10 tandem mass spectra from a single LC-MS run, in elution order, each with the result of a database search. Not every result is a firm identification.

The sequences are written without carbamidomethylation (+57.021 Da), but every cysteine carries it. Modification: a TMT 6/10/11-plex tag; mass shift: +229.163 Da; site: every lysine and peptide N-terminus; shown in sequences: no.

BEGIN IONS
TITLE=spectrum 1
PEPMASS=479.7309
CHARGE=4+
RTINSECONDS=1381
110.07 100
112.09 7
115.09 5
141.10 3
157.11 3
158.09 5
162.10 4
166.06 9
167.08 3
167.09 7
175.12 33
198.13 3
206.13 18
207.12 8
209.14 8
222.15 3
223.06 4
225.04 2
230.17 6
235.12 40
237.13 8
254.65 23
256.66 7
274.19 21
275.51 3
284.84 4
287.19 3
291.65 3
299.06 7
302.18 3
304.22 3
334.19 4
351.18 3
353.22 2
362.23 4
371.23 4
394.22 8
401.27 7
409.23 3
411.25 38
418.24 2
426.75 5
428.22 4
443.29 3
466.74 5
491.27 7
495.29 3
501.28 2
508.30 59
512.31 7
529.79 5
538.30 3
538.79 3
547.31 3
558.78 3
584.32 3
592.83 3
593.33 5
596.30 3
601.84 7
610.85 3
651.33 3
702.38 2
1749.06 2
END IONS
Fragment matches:
  110.07 imm(H)
  112.09 imm(R-NH3)
  157.11 y1-H2O
  158.09 y1-NH3
  175.12 y1
  206.13 y3(2+)
  207.12 HP-CO internal
  209.14 HV-CO internal
  222.15 b2(2+)
  230.17 intact tag
  235.12 HP internal
  237.13 HV internal
  254.65 y4(2+)
  256.66 b3-H3PO4(2+)
  274.19 y2
  287.19 b1
  334.19 PHV internal
  394.22 y3-NH3
  411.25 y3
  443.29 b2
  466.74 b6-H3PO4(2+)
  491.27 y4-NH3
  508.30 y4
  512.31 b3-H3PO4
  558.78 b8-H3PO4(2+)
  702.38 y6
Top hit: GRS(+79.97)PRS(+79.97)PSGHPHVR (confidence 0.75); or GRS(+79.97)PRSPS(+79.97)GHPHVR (confidence 0.25)
Positional isomers that this scan does not fully resolve.

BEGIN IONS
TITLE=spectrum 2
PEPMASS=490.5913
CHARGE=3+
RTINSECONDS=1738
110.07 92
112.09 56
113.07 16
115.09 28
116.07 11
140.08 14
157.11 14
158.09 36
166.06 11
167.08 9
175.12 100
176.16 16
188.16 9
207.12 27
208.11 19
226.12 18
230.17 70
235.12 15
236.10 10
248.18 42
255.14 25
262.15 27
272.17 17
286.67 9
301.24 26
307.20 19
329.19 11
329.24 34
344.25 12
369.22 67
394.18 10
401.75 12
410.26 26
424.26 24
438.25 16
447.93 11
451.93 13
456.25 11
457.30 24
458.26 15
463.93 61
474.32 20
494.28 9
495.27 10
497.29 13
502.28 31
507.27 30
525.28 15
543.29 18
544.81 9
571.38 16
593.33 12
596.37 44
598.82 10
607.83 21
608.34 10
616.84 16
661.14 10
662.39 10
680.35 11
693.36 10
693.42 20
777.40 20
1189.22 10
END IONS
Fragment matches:
  110.07 imm(H)
  112.09 imm(R-NH3)
  157.11 y1-H2O
  158.09 y1-NH3
  175.12 y1
  207.12 PH-CO internal
  230.17 intact tag
  235.12 PH internal
  255.14 y2-NH3
  272.17 y2
  301.24 a1
  307.20 b3(2+)
  329.24 b1
  369.22 y3
  424.26 b5(2+)
  438.25 y4-H3PO4
  457.30 b2
  502.28 b7-H3PO4(2+)
  525.28 y5-H3PO4
  596.37 b3-NH3
  693.42 b4-NH3
Top hit: VQRPHSS(+79.97)PPR (confidence 0.85); or VQRPHS(+79.97)SPPR (confidence 0.10)
Positional isomers that this scan does not fully resolve.

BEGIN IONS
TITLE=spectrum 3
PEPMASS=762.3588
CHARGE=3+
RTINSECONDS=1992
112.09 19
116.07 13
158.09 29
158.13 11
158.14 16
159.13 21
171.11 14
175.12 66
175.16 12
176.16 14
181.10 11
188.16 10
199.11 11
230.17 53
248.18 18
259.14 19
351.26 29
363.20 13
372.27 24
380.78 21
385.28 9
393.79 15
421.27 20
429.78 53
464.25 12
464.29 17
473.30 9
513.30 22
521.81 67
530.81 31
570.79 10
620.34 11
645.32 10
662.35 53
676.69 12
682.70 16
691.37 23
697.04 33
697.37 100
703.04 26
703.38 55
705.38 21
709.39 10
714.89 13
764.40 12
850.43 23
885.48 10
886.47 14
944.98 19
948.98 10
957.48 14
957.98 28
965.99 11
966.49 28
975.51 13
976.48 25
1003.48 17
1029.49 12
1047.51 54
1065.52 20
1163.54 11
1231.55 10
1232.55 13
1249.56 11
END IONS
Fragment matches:
  112.09 imm(R-NH3)
  158.09 y1-NH3
  175.12 y1
  230.17 intact tag
  259.14 y2-NH3
  363.20 y3
  372.27 b2(2+)
  421.27 b3-NH3(2+)
  429.78 b3(2+)
  464.25 y4
  464.29 b4-H3PO4(2+)
  521.81 b5-H3PO4(2+)
  570.79 b5(2+)
  645.32 y6-NH3
  662.35 y6
  850.43 y8
  1047.51 y11-H3PO4
Top hit: KRDS(+79.97)DAGS(+79.97)STPTTSTR (confidence 0.90); or KRDS(+79.97)DAGSST(+79.97)PTTSTR (confidence 0.05)
Positional isomers that this scan does not fully resolve.

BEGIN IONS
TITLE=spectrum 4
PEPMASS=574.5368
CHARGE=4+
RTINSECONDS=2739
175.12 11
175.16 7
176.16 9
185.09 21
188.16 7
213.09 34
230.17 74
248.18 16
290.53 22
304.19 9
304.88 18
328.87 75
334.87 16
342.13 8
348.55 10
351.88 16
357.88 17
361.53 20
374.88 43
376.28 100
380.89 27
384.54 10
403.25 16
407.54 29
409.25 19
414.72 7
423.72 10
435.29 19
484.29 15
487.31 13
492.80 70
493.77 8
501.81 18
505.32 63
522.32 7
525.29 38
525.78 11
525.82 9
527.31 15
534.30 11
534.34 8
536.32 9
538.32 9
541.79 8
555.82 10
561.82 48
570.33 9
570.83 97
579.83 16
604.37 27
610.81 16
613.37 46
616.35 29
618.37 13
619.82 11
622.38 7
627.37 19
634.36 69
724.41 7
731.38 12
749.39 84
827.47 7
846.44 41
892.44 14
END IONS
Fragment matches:
  230.17 intact tag
  342.13 PDE internal
  361.53 b5(3+)
  376.28 y1
  414.72 y5-H2O(2+)
  423.72 y5(2+)
  435.29 b4-H3PO4(2+)
  487.31 y2-H2O
  492.80 b5-H3PO4(2+)
  505.32 y2
  536.32 b6-H3PO4(2+)
  541.79 b5(2+)
  616.35 y3-H2O
  619.82 b7-H3PO4(2+)
  634.36 y3
  731.38 y4-H2O
  749.39 y4
  846.44 y5
Top hit: RKGS(+79.97)DSS(+79.97)IPDEEK (confidence 0.90); or RKGS(+79.97)DS(+79.97)SIPDEEK (confidence 0.05)
Positional isomers that this scan does not fully resolve.

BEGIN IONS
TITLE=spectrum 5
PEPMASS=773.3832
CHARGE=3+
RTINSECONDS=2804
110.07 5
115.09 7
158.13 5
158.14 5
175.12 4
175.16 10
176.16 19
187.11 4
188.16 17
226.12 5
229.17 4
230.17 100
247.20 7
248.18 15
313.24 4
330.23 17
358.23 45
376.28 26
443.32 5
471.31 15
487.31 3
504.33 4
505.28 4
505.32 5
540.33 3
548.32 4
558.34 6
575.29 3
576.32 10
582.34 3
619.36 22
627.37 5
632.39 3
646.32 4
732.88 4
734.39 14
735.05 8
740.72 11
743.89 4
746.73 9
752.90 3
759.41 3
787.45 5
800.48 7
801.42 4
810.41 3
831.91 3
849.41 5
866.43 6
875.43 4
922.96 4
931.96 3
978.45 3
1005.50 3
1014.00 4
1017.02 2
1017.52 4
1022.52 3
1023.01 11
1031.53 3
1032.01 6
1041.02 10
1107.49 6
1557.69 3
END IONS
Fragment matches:
  230.17 intact tag
  330.23 a1
  358.23 b1
  376.28 y1
  443.32 a2
  471.31 b2
  487.31 y2-H2O
  505.32 y2
  540.33 b3-H2O
  558.34 b3
  619.36 y3
  627.37 b4-H3PO4
  732.88 y8(2+)
  734.39 y4
  740.72 prec-H3PO4(3+)
  743.89 b9-H3PO4(2+)
  831.91 y10-H3PO4(2+)
  849.41 y5
  875.43 y11-H3PO4(2+)
  978.45 y6
  1107.49 y7
Top hit: QISS(+79.97)EKEEDDNEK (confidence 0.98)

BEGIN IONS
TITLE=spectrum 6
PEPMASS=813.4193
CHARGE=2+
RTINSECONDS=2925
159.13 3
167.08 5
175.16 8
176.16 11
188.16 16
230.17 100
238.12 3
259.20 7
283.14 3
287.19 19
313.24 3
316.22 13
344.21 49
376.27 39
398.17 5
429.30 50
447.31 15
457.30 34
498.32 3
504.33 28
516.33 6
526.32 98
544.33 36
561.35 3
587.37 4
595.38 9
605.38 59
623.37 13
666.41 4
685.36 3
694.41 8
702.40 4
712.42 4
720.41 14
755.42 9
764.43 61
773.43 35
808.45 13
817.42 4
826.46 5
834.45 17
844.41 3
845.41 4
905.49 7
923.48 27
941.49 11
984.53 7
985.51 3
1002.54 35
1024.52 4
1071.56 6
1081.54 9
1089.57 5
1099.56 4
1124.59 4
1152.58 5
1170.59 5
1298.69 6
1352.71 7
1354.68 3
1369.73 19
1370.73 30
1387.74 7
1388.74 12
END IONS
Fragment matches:
  230.17 intact tag
  259.20 a1
  283.14 PAN internal
  287.19 b1
  316.22 a2
  344.21 b2
  376.27 y1
  398.17 PAND internal
  429.30 a3
  447.31 y2
  457.30 b3
  504.33 y3
  526.32 b4-H3PO4
  587.37 y4-H2O
  605.38 y4
  623.37 b5-H3PO4
  694.41 b6-H3PO4
  702.40 y5-H2O
  720.41 y5
  764.43 prec-H3PO4(2+)
  808.45 b7-H3PO4
  817.42 y6-NH3
  834.45 y6
  905.49 y7
  923.48 b8-H3PO4
  984.53 y8-H2O
  985.51 y8-NH3
  1002.54 y8
  1024.52 b9-H3PO4
  1071.56 y9-H3PO4
  1081.54 b10-H3PO4
  1152.58 b11-H3PO4
Top hit: GGLS(+79.97)PANDTGAK (confidence 0.99)

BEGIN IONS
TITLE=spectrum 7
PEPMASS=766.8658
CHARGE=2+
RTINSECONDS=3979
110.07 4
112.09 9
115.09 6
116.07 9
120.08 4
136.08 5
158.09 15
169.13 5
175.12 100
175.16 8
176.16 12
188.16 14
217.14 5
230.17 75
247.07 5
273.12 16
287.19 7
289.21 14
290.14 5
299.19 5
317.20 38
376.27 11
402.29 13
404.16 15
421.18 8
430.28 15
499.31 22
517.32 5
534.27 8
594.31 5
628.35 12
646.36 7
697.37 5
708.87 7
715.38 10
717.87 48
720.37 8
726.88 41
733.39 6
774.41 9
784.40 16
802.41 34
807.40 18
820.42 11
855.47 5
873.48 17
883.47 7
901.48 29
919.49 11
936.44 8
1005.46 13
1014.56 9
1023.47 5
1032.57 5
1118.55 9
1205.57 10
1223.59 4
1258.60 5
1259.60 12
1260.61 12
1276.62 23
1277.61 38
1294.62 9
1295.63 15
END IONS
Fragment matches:
  112.09 imm(R-NH3)
  158.09 y1-NH3
  175.12 y1
  230.17 intact tag
  247.07 MD internal
  273.12 y2-NH3
  289.21 a1
  290.14 y2
  317.20 b1
  402.29 a2
  404.16 y3-NH3
  421.18 y3
  430.28 b2
  499.31 b3-H3PO4
  534.27 y4
  628.35 b4-H3PO4
  715.38 b5-H3PO4
  717.87 prec-H3PO4(2+)
  720.37 y6
  802.41 b6-H3PO4
  807.40 y7
  901.48 b7-H3PO4
  936.44 y8
  1005.46 y9-H3PO4
  1014.56 b8-H3PO4
  1118.55 y10-H3PO4
Top hit: SLS(+79.97)ESSVIMDR (confidence 0.75); or SLSES(+79.97)SVIMDR (confidence 0.15); or SLSESS(+79.97)VIMDR (confidence 0.10)
Positional isomers that this scan does not fully resolve.

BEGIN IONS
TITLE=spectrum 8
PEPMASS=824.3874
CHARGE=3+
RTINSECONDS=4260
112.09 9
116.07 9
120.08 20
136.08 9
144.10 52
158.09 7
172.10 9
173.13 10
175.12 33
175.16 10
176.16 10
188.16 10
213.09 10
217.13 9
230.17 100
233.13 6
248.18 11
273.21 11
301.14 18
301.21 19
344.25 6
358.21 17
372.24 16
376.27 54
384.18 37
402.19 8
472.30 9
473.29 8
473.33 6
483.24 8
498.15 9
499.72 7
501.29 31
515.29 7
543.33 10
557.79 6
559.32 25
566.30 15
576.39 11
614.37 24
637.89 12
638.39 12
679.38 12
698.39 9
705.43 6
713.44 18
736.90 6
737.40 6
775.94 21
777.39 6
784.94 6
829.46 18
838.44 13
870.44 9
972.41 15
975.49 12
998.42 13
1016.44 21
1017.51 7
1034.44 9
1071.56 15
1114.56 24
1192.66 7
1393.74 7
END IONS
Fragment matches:
  112.09 imm(R-NH3)
  120.08 imm(F)
  158.09 y1-NH3
  175.12 y1
  230.17 intact tag
  273.21 a1
  301.21 b1
  344.25 a2
  358.21 y6(2+)
  372.24 b2
  473.29 a3
  501.29 b3
  557.79 y10-NH3(2+)
  559.32 y5
  566.30 y10(2+)
  679.38 y12(2+)
  698.39 y6-NH3
  736.90 y13(2+)
  737.40 y13(2+) 13C
  870.44 y8-NH3
  1016.44 b8-H3PO4
  1017.51 y9-NH3
  1114.56 y10-NH3
Top hit: AAETS(+79.97)DDDLIPFGDRPTVSR (confidence 0.45); or AAET(+79.97)SDDDLIPFGDRPTVSR (confidence 0.45)
Positional isomers that this scan does not fully resolve.

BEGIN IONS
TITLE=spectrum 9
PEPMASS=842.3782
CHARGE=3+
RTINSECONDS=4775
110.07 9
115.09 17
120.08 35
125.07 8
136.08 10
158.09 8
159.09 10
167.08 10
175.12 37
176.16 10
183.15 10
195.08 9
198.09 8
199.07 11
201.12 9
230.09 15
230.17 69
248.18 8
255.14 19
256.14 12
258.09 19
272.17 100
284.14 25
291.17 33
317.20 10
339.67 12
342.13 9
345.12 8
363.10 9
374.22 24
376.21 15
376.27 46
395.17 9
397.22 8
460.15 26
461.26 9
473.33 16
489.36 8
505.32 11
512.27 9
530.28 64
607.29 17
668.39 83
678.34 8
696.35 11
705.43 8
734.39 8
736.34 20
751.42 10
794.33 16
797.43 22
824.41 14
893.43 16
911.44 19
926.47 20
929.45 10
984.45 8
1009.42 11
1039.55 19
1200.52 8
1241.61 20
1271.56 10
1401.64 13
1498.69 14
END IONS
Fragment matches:
  158.09 y1-NH3
  159.09 imm(W)
  175.12 y1
  230.09 PC-CO internal
  230.17 intact tag
  255.14 y2-NH3
  256.14 PW-CO internal
  258.09 PC internal
  272.17 y2
  284.14 PW internal
  317.20 b1
  345.12 SPC internal
  363.10 CSD internal
  374.22 b2
  397.22 PWL internal
  460.15 PCSD internal
  461.26 b3
  530.28 b4-H3PO4
  668.39 y5
  794.33 b6-H2O
  797.43 y6
  926.47 y7
  929.45 b8-H3PO4
  1009.42 b8-H2O
  1039.55 y8
  1241.61 y10
  1401.64 y11
  1498.69 y12
Top hit: SGSS(+79.97)PSQSPCSDLEEPWLPR (confidence 0.95)

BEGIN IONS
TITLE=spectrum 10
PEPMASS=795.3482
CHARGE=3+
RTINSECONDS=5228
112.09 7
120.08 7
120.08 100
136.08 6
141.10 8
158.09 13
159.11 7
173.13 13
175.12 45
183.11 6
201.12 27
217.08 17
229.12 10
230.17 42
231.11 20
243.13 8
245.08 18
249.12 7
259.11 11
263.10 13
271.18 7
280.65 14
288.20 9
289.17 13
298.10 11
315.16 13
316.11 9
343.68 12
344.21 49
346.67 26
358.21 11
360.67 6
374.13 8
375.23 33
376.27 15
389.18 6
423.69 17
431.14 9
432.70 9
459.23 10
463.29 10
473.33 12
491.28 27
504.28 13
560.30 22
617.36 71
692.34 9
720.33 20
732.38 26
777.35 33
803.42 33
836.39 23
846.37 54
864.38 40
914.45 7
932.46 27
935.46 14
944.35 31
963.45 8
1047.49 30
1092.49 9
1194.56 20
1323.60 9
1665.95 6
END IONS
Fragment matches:
  112.09 imm(R-NH3)
  120.08 imm(F)
  158.09 y1-NH3
  173.13 SL-CO internal
  175.12 y1
  183.11 SL-H2O internal
  201.12 SL internal
  217.08 ES internal
  229.12 VE internal
  230.17 intact tag
  243.13 LE internal
  245.08 DE internal
  263.10 FD internal
  271.18 y2-NH3
  288.20 y2
  298.10 DEA-H2O internal
  316.11 DEA internal
  344.21 b1
  358.21 y3-NH3
  375.23 y3
  431.14 DEAD internal
  463.29 a2
  491.28 b2
  504.28 y4
  560.30 b3-H3PO4
  617.36 y5
  720.33 b4-H3PO4
  732.38 y6
  777.35 b5-H3PO4
  803.42 y7
  864.38 b6-H3PO4
  914.45 y8-H2O
  932.46 y8
  944.35 b6-H2O
  963.45 b7-H3PO4
  1047.49 y9
  1092.49 b8-H3PO4
  1194.56 y10
  1323.60 y11
Top hit: NFS(+79.97)CGSVEFDEADLESLR (confidence 0.99)

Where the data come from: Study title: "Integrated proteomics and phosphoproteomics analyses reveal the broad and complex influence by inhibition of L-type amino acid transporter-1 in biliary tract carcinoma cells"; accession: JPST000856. The sample was obtained from Homo sapiens. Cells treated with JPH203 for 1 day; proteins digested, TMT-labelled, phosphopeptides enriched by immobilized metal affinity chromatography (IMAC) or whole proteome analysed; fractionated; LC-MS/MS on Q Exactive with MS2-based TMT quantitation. Recorded for this sample: strain: KKU-213; material: biliary tract cancer cells; extract: IMAC phosphopeptide enrichment. Cleavage enzyme: trypsin. Note that the instrument was Q Exactive.